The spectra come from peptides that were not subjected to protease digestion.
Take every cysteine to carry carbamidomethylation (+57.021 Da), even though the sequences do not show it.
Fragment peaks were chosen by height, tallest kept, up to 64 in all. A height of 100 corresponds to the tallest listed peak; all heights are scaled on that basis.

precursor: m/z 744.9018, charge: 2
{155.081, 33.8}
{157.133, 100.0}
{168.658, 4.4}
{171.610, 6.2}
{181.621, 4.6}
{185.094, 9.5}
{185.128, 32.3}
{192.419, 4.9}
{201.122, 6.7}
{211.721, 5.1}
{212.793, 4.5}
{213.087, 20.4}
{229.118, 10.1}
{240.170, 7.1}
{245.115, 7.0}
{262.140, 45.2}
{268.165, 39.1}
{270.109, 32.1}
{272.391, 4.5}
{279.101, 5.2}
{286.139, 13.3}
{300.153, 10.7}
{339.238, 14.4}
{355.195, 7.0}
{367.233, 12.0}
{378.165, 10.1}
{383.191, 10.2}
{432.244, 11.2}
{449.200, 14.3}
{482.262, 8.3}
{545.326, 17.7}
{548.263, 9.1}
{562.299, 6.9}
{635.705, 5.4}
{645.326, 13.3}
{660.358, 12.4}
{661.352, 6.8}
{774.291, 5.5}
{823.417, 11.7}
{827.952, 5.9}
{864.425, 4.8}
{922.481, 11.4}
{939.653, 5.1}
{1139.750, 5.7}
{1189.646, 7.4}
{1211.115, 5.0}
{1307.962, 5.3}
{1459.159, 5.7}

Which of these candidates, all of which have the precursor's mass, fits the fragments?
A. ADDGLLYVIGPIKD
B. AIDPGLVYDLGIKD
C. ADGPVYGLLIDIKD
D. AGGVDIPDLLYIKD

Option B: AIDPGLVYDLGIKD.

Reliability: high, 99%
Ions assigned:
- a2+, 157.133
- y2+, 262.140
- int(PGL), 268.165
- int(PG), 155.081
- b2+, 185.128
- int(DPG), 270.109
- int(DP), 213.087
- y5+, 545.326
- int(YDLG), 449.200
- int(PGLVYD), 645.326
- int(DLG), 286.139
- y6+, 660.358
- int(PGLV), 367.233
- y7+, 823.417
- y8+, 922.481
- y4+, 432.244
- b3+, 300.153
- int(IDPG), 383.191
- int(ID), 229.118
- int(VYD), 378.165
- y11+, 1189.646
- y2-NH3+, 245.115
- int(ID-CO), 201.122